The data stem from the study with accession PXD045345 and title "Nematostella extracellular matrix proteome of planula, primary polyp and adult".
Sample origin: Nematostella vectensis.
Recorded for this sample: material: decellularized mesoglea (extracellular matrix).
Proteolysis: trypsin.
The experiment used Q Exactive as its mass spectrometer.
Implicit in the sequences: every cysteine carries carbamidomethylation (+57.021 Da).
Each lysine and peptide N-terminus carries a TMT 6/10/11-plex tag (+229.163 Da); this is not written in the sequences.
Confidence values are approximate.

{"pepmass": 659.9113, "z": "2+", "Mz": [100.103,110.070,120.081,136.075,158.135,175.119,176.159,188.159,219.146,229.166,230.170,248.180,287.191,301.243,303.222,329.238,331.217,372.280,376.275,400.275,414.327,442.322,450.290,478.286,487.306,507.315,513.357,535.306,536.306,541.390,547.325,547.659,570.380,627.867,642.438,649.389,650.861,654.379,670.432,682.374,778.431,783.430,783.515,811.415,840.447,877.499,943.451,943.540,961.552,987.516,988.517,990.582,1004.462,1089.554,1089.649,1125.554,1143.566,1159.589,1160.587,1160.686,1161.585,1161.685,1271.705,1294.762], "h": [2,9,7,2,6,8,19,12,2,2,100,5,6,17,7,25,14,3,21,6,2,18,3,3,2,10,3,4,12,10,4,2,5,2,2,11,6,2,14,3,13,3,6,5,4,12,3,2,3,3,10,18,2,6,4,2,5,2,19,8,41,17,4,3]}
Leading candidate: VLVELCK
Posterior probability: 0.99
Calculated monoisotopic mass: 1317.8096 Da; Precursor mass error: -1.2 ppm; Explained intensity: 48%; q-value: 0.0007; Protein match: TraB domain-containing protein (NEMVEDRAFT_v1g51463, A7S3E9); Position in protein: 45-51; Species: Nematostella vectensis; Neutral mass: 1317.808 Da; Order not shown by the fragments: none
Labelled peaks: 376.275 [y1]; 536.306 [y2]; 649.389 [y3]; 778.431 [y4]; 877.499 [y5]; 990.582 [y6]; 329.238 [b1]; 442.322 [b2]; 541.390 [b3]; 670.432 [b4]; 783.515 [b5]; 943.540 [b6]; 301.243 [a1]; 414.327 [a2]; 642.438 [a4]; 230.170 [whole tag]